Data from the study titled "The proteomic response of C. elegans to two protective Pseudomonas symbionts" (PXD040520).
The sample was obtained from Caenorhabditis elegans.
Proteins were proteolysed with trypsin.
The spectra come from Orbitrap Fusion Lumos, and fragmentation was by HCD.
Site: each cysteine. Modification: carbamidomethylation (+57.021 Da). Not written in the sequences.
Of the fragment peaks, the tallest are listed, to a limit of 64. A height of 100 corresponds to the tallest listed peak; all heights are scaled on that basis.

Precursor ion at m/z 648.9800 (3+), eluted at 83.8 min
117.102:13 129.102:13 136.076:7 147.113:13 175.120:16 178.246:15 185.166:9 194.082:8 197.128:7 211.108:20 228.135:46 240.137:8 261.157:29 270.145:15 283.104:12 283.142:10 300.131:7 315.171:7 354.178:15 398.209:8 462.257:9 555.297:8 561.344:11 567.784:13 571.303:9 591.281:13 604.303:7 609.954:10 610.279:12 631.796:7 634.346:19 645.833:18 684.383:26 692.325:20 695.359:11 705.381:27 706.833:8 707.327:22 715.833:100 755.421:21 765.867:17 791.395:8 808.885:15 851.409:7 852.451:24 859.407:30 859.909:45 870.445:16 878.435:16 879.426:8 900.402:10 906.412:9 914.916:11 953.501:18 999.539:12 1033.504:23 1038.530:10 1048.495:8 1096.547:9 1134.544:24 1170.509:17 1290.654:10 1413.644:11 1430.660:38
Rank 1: no confident match